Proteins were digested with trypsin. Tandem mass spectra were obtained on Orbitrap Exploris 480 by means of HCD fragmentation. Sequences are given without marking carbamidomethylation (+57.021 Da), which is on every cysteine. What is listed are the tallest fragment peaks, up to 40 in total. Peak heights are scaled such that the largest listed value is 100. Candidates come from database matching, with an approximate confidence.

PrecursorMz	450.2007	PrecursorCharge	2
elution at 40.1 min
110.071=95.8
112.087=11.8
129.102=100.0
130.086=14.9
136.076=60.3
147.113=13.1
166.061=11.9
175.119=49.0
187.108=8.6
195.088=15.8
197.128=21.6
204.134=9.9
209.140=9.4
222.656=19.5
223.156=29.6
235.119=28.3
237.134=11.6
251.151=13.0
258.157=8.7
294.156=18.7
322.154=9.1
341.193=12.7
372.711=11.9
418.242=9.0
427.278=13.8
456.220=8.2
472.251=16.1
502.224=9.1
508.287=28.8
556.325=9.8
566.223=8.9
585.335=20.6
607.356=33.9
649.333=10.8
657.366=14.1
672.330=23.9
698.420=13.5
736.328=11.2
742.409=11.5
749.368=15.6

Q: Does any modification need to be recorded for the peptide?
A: Yes, the peptide carries oxidation on M6.

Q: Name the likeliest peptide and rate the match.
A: YGIEDM[Oxidation]R
Reliability: 0.99
Also possible: n/a

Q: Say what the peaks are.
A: 175.12 y1; 322.15 y2; 566.22 y4; 736.33 y6; 258.16 y2-64; 502.22 y4-64; 672.33 y6-64; 112.09 immonium R-17; 136.08 immonium Y

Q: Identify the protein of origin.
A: Phenylalanine--tRNA ligase alpha subunit (pheS, A0A857DF39), residues 321 to 327.

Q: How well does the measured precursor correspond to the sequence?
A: With a calculated m/z of 450.2000, the error comes to +1.5 ppm.